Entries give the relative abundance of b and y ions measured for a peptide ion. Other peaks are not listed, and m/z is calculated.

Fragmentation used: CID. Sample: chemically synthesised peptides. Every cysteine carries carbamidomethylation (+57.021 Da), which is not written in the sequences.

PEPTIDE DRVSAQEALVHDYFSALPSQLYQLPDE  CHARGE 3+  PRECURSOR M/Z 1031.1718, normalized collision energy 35
329.169,1 b(6)²⁺;
360.140,35 y(3);
371.204,1 b(3);
429.209,2 b(8)²⁺;
458.236,1 b(4);
473.224,16 y(4);
485.751,1 b(9)²⁺;
529.273,1 b(5);
535.285,1 b(10)²⁺;
601.283,5 y(5);
603.815,2 b(11)²⁺;
657.331,2 b(6);
661.328,7 b(12)²⁺;
742.860,7 b(13)²⁺;
764.346,7 y(6);
786.374,5 b(7);
816.394,25 b(14)²⁺;
857.411,5 b(8);
859.910,4 b(15)²⁺;
877.430,6 y(7);
895.429,44 b(16)²⁺;
970.495,4 b(9);
1000.497,11 b(18)²⁺;
1005.489,6 y(8);
1044.013,3 b(19)²⁺;
1061.510,4 y(18)²⁺;
1069.564,4 b(10);
1092.521,3 y(9);
1118.052,3 y(19)²⁺;
1153.571,1 y(20)²⁺;
1189.573,100 y(10);
1206.623,2 b(11);
1218.092,2 y(21)²⁺;
1282.121,2 y(22)²⁺;
1302.658,21 y(11);
1317.640,3 y(23)²⁺;
1321.650,3 b(12);
1361.156,3 y(24)²⁺;
1373.695,4 y(12);
1410.690,3 y(25)²⁺;
1415.214,1 b(25)²⁺;
1460.727,5 y(13);
1484.713,2 b(13);
1488.740,1 y(26)²⁺;
1607.795,2 y(14);
1631.781,1 b(14);
1770.859,1 y(15);
1789.850,1 b(16);
1885.885,1 y(16);
1902.934,1 b(17)

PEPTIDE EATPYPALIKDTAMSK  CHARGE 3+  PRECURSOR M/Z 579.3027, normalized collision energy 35
183.096,1 y(3)²⁺;
201.087,1 b(2);
234.145,1 y(2);
302.135,3 b(3);
365.185,1 y(3);
390.700,2 y(7)²⁺;
399.187,1 b(4);
436.222,1 y(4);
447.242,1 y(8)²⁺;
503.784,1 y(9)²⁺;
537.270,1 y(5);
539.302,1 y(10)²⁺;
562.251,2 b(5);
587.829,28 y(11)²⁺;
600.319,1 b(11)²⁺;
652.297,1 y(6);
659.304,1 b(6);
669.360,8 y(12)²⁺;
686.361,1 b(13)²⁺;
717.887,100 y(13)²⁺;
730.341,1 b(7);
751.882,1 b(14)²⁺;
768.411,13 y(14)²⁺;
780.392,1 y(7);
795.398,1 b(15)²⁺;
803.929,1 y(15)²⁺;
843.425,1 b(8);
893.476,1 y(8);
956.509,1 b(9)

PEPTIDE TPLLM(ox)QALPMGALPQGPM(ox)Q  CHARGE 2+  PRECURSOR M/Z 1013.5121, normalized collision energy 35
294.112,1 y(2);
312.192,1 b(3);
391.165,3 y(3);
425.276,1 b(4);
448.186,7 y(4);
572.311,1 b(5);
576.245,1 y(5);
673.297,94 y(6);
700.370,1 b(6);
771.407,4 b(7);
786.381,20 y(7);
857.419,2 y(8);
884.491,57 b(8);
914.440,7 y(9);
981.544,3 b(9);
1045.480,1 y(10);
1112.584,8 b(10);
1142.533,86 y(11);
1169.606,1 b(11);
1240.643,19 b(12);
1255.617,5 y(12);
1326.654,1 y(13);
1353.727,100 b(13);
1450.780,1 b(14);
1454.713,1 y(14);
1578.838,8 b(15);
1601.748,1 y(15);
1635.860,3 b(16);
1714.833,1 y(16);
1732.912,1 b(17);
1827.917,1 y(17);
1879.948,1 b(18);
1924.969,1 y(18)

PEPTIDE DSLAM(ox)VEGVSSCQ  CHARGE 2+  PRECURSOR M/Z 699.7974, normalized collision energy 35
203.066,1 b(2);
307.107,9 y(2);
316.150,2 b(3);
387.187,4 b(4);
394.139,5 y(3);
481.171,70 y(4);
534.223,10 b(5);
580.240,3 y(5);
633.291,20 b(6);
637.261,23 y(6);
762.334,19 b(7);
766.304,20 y(7);
819.355,3 b(8);
865.372,11 y(8);
918.424,100 b(9);
1005.456,8 b(10);
1012.407,6 y(9);
1083.445,3 y(10);
1092.488,2 b(11);
1196.529,1 y(11);
1252.518,13 b(12);
1283.561,1 y(12)

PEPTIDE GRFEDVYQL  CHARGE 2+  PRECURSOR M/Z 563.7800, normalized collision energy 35
214.130,1 b(2);
260.160,6 y(2);
303.138,1 b(5)²⁺;
352.672,1 b(6)²⁺;
361.198,1 b(3);
423.224,12 y(3);
434.203,14 b(7)²⁺;
490.241,3 b(4);
498.233,100 b(8)²⁺;
522.292,1 y(4);
535.269,2 y(8)²⁺;
605.268,2 b(5);
637.319,1 y(5);
704.336,26 b(6);
766.362,1 y(6);
867.400,19 b(7);
913.430,1 y(7);
995.458,9 b(8)

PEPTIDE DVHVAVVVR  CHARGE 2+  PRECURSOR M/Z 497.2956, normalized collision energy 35
175.119,6 y(1);
215.103,1 b(2);
261.637,1 b(5)²⁺;
272.184,1 y(5)²⁺;
274.187,3 y(2);
311.171,1 b(6)²⁺;
321.719,1 y(6)²⁺;
352.162,26 b(3);
373.256,6 y(3);
390.248,100 y(7)²⁺;
410.240,1 b(8)²⁺;
439.782,31 y(8)²⁺;
451.230,21 b(4);
472.324,11 y(4);
522.267,5 b(5);
543.361,52 y(5);
621.336,4 b(6);
642.430,36 y(6);
720.404,3 b(7);
779.489,4 y(7);
819.472,2 b(8)

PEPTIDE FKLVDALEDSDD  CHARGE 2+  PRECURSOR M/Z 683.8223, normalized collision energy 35
249.072,14 y(2);
276.171,11 b(2);
336.104,10 y(3);
389.255,7 b(3);
394.239,1 b(7)²⁺;
451.131,21 y(4);
488.323,69 b(4);
516.274,7 b(9)²⁺;
559.790,4 b(10)²⁺;
580.173,56 y(5);
603.350,45 b(5);
610.288,2 y(11)²⁺;
617.304,78 b(11)²⁺;
674.387,81 b(6);
693.257,19 y(6);
764.294,27 y(7);
787.471,100 b(7);
879.321,63 y(8);
916.514,65 b(8);
978.390,11 y(9);
1031.541,28 b(9);
1091.474,22 y(10);
1118.573,21 b(10);
1219.569,2 y(11);
1233.600,4 b(11)